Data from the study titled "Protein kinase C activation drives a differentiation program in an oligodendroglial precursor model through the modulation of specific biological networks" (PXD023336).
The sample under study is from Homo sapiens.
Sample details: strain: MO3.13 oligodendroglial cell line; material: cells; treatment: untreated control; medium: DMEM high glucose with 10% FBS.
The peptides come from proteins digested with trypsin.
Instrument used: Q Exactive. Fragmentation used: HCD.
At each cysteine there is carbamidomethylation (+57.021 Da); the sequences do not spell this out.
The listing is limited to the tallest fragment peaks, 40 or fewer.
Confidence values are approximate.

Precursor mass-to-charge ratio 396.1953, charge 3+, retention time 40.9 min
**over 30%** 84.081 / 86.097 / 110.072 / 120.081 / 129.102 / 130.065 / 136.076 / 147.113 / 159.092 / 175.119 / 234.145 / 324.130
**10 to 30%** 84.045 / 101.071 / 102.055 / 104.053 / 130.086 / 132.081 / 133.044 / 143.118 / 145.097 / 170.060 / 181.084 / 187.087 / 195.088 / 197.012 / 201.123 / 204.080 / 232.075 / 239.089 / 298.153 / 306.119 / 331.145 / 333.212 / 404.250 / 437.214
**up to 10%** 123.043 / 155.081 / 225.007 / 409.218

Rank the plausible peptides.
1) HGELWCAVSK (99%)

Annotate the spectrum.
86.10	immonium L/I
159.09	immonium W
84.08	immonium K-NH3
110.07	immonium H
129.10	y1-H2O
234.15	y2
324.13	b3
147.11	y1
130.09	y1-NH3
306.12	b3-H2O
195.09	b2
437.21	b4
133.04	immonium C(cam)
204.08	int(CA-CO)
84.05	immonium E-H2O
232.08	int(CA)
404.25	y4
333.21	y3
102.06	immonium E
331.15	int(CAV)
409.22	a4

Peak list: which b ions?
b2, b3 and b4.

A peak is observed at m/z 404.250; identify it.
The identity of the m/z 404.250 peak is y4: the last 4 residues (AVSK), charge 1+.

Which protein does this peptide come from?
Pre-mRNA-processing factor 6 (PRPF6, O94906), residues 908 to 917.

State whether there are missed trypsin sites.
None present.